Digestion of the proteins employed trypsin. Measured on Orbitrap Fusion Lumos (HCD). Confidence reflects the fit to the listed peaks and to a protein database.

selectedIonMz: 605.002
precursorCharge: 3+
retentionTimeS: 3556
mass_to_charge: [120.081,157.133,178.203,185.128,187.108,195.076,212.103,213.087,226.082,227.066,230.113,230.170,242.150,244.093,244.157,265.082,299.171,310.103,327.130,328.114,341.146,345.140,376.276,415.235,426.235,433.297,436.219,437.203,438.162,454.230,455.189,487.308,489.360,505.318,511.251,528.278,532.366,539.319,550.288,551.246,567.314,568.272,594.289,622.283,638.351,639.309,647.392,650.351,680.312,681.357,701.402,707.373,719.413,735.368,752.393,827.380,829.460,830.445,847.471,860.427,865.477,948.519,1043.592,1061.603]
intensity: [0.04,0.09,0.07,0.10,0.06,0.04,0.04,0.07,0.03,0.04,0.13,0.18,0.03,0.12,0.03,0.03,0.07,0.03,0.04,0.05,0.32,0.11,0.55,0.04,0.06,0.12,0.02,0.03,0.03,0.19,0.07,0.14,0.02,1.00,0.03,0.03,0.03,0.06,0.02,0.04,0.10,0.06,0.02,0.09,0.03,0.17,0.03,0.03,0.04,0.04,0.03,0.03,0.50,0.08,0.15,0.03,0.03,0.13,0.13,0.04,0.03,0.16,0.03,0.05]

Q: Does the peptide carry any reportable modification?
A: Yes. To report: a TMT 6/10/11-plex tag on K14.

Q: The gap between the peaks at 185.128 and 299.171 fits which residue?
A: The match is asparagine (N): gap 114.043, residue mass 114.043.

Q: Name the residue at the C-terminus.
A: K, lysine.

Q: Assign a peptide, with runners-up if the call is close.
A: {"IANPDQLLTQDVEK[+229.1629]": "99%"}

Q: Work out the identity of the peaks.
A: 376.276 -> y1, 505.318 -> y2, 719.413 -> y4, 847.471 -> y5, 948.519 -> y6, 1061.603 -> y7, 185.128 -> b2, 299.171 -> b3, 511.251 -> b5, 639.309 -> b6, 752.393 -> b7, 865.477 -> b8, 487.308 -> y2-H2O, 244.157 -> y2-H2O^2, 701.402 -> y4-H2O, 829.460 -> y5-H2O, 830.445 -> y5-NH3, 415.235 -> y5-H2O^2, 1043.592 -> y7-H2O, 622.283 -> b6-NH3, 735.368 -> b7-NH3, 157.133 -> a2, 212.103 -> int(NP), 213.087 -> int(PD), 230.113 -> int(TQ), 242.150 -> int(QL), 244.093 -> int(DQ), 327.130 -> int(NPD), 341.146 -> int(PDQ), 345.140 -> int(TQD), 454.230 -> int(PDQL), 455.189 -> int(NPDQ), 567.314 -> int(PDQLL), 230.170 -> tag ion

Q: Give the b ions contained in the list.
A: b2, b3, b5, b6, b7 and b8.

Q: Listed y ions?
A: y1, y2, y4, y5, y6 and y7.

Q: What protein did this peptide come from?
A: ATP-binding cassette sub-family D member 3 (Abcd3, P55096), residues 182 to 195.